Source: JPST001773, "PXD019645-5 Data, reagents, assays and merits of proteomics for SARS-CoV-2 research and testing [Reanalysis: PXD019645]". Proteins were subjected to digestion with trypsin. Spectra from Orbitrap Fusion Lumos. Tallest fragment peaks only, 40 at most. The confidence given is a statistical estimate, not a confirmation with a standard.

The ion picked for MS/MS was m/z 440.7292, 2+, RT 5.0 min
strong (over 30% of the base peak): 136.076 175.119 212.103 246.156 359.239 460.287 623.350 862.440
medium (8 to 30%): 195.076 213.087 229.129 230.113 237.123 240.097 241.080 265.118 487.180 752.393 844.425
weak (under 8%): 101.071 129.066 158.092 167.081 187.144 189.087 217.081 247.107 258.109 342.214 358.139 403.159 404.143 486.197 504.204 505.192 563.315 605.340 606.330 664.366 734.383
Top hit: QEYTIAR
Posterior probability: 99%
Alternatives: none
Elemental formula: C38H61N11O13
Theoretical neutral mass: 879.4450 Da
Precursor error: -1.3 ppm
Explained intensity: 72%
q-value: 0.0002
Neutral mass: 879.444 Da
Residues whose order the peaks leave open: none
Peaks accounted for: 101.071 [a_1], 136.076 [Imm-Y], 158.092 [y_1-17], 175.119 [y_1], 229.129 [y_2-17], 230.113 [a_2], 237.123 [int(YT-28)], 240.097 [b_2-18], 241.080 [b_2-17], 246.156 [y_2], 247.107 [int(YT-18)], 258.109 [b_2], 265.118 [int(YT)], 342.214 [y_3-17], 359.239 [y_3], 403.159 [b_3-18], 404.143 [b_3-17], 460.287 [y_4], 504.204 [b_4-18], 505.192 [b_4-17], 605.340 [y_5-18], 606.330 [y_5-17], 623.350 [y_5], 734.383 [y_6-18], 752.393 [y_6]